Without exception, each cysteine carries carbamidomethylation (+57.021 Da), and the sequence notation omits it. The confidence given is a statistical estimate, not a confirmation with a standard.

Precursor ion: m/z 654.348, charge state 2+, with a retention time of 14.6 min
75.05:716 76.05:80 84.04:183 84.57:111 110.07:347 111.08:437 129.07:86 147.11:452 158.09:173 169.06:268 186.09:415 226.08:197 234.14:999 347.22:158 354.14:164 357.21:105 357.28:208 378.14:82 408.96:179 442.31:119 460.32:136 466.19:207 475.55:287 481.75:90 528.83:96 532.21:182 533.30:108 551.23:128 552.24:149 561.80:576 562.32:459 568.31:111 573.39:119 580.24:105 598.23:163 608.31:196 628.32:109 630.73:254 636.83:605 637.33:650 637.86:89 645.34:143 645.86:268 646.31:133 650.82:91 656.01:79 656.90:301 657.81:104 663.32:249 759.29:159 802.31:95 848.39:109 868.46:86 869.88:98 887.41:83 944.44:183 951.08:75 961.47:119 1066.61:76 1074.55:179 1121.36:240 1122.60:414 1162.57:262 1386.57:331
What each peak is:
y1 147.11
y2 234.14
y3 347.22
y4 460.32
y5 573.39
y9^2+ 533.30
y10 1122.60
y10^2+ 561.80
b2 186.09
b8 848.39
b9 961.47
b10 1074.55
y4-H2O 442.31
b2-NH3 169.06
b3-NH3 226.08
b6-H2O 580.24
b9-NH3 944.44
a2 158.09
p-H2O^2+ 645.34
imm H 110.07
Top hit: GQGPEEHILLSK, 99%
PTMs: none | Intensity explained: 38% | Bond coverage: 7 of 11 | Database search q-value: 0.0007 | Protein match: SPATA31-like domain-containing protein (A0A5F5PL06) | Location: 121-132 | Species: Equus caballus

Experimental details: The sample was sourced from Equus caballus. Sample details: material: spermatozoa; method: reversed-phase UHPLC, positive ESI, Q-TOF, auto MS/MS, label-free. The proteins had been digested by trypsin. Precursor fragmentation: CID.